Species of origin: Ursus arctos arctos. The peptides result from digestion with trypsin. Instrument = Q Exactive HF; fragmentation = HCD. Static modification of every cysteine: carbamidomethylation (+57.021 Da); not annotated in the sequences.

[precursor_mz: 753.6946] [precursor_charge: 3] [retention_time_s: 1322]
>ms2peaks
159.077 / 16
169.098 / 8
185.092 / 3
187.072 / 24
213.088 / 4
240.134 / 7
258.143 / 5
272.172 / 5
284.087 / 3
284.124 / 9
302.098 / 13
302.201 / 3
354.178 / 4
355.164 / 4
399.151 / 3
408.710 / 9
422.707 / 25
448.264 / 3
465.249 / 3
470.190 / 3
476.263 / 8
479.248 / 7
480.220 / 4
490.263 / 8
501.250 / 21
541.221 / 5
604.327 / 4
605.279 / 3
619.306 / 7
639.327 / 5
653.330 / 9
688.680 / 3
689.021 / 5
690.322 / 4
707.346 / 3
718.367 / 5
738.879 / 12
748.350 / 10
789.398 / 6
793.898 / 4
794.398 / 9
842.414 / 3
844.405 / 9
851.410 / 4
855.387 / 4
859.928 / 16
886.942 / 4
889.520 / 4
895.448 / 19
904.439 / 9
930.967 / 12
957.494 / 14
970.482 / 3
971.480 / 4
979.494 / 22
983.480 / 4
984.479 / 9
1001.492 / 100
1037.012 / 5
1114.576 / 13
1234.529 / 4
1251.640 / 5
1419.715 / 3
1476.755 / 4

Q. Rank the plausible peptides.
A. GEDPAANQGPAHLPGVEESQQK 0.99

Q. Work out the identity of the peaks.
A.
- y(4), 490.263
- y(5) +E, 619.306
- y(6) +E, 748.350
- y(8) +GV, 904.439
- y(9) +P, 1001.492
- y(9)++, 501.250
- y(10) +L, 1114.576
- y(11) +H, 1251.640
- y(13) +PA, 1419.715
- y(14) +G, 1476.755
- y(14)++, 738.879
- y(16)++ +NQ, 859.928
- y(17)++ +A, 895.448
- y(18)++ +A, 930.967
- y(19)++ +P, 979.494
- y(20)++ +D, 1037.012
- b(2) +GE, 187.072
- b(3) +D, 302.098
- b(4) +P, 399.151
- b(5) +A, 470.190
- y(2)-NH3, 258.143
- y(9)-H2O, 983.480
- y(12)-NH3++, 653.330
- y(15)-H2O++, 793.898
- y(15)-NH3++, 794.398
- y(16)-NH3++, 851.410
- y(17)-NH3++, 886.942
- y(19)-H2O++, 970.482
- b(3)-H2O, 284.087
- a(2), 159.077
- internal PA, 169.098
- internal DP-CO, 185.092
- internal DP, 213.088
- internal PAA, 240.134
- internal DPA, 284.124
- internal PAAN, 354.178
- internal DPAA, 355.164

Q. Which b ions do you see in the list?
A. b2, b3, b4 and b5.

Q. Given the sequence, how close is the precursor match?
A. Calculated m/z: 753.6927; error: +2.5 ppm.